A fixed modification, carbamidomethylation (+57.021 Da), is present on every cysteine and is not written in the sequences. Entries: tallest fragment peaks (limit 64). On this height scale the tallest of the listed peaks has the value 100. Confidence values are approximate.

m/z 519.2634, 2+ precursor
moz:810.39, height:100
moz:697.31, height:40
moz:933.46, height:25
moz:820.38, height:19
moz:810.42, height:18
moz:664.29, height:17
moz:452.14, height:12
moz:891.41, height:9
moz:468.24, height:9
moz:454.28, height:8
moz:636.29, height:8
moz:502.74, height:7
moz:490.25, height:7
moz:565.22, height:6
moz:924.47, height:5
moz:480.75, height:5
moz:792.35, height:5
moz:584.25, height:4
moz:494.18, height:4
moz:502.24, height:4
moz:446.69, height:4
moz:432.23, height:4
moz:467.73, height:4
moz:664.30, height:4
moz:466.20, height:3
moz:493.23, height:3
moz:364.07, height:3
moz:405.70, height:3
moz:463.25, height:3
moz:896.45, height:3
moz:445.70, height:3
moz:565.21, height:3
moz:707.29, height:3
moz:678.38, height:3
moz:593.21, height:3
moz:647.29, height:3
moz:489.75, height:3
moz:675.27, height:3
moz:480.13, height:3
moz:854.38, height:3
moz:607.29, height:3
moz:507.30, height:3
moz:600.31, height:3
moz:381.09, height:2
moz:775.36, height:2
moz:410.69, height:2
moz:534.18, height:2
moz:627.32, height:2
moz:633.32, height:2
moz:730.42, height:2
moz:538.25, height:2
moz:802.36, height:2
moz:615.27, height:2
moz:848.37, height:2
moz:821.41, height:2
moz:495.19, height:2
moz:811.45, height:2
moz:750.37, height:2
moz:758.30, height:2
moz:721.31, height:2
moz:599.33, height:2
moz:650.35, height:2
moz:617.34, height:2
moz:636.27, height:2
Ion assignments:
381.09: int Y[Phospho]H
405.70: y6²⁺
454.28: y4
494.18: int LY[Phospho]H
565.22: int LY[Phospho]HA
584.25: b4
697.31: y5
721.31: b5
792.35: b6
810.39: y6
891.41: b7
Plausible peptides: {"NILY[Phospho]HAVK": "55%", "NIIY[Phospho]HAVK": "40%"}

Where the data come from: Derived from Homo sapiens. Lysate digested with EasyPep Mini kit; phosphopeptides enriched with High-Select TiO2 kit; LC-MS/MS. Recorded for this sample: strain: HEK293T; material: cell lysate; extract: TiO2 phosphopeptide enrichment. Peptides were produced with trypsin as the protease.